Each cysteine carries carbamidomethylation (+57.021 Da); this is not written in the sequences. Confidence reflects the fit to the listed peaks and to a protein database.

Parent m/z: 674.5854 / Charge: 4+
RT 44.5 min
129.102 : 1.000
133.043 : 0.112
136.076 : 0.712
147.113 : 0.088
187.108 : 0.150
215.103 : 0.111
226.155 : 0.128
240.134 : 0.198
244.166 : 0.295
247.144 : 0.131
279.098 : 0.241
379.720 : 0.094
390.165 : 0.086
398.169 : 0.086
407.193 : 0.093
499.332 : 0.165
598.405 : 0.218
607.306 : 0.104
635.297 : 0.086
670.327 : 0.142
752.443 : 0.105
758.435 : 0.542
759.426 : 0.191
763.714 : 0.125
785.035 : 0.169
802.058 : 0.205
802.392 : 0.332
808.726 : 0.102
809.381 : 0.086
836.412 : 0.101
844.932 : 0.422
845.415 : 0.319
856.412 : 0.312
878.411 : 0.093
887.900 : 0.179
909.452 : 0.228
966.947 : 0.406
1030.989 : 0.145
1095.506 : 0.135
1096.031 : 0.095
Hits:
- KYDVEKDEPVRDENGYCVRVPK (prob. 0.99)
Precursor error: +2.0 ppm
Cleavages seen: 12 of 21
Taxon: Homo sapiens
Observed mass: 2694.312 Da
Identified fragments: 147.113 -> y1+ +K, 244.166 -> y2+ +P, 499.332 -> y4+ +RV, 598.405 -> y5+ +V, 758.435 -> y6+ +C, 379.720 -> y6++, 844.932 -> y14++, 909.452 -> y15++ +E, 763.714 -> y19+++, 802.058 -> y20+++ +D, 856.412 -> y21+++ +Y, 407.193 -> b3+ +KYD, 802.392 -> b13++, 785.035 -> b19+++, 129.102 -> y1-H2O+, 226.155 -> y2-H2O+, 836.412 -> y14-NH3++, 390.165 -> b3-NH3+, 670.327 -> precursor-NH3++++, 187.108 -> int. DV-CO, 215.103 -> int. DV, 279.098 -> int. YD, 133.043 -> immonium C(cam), 136.076 -> immonium Y

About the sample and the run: This sample is of Homo sapiens origin. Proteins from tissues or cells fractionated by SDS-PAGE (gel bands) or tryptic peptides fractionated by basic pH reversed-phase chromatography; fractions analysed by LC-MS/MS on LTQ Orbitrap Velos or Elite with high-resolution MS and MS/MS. Sample details: clinical group: histologically normal; time: fetal; material: liver; extract: basic reversed-phase peptide fractionation; method: basic reversed-phase fractionation, LTQ Orbitrap Elite; fraction: 16. Dissociation method: HCD.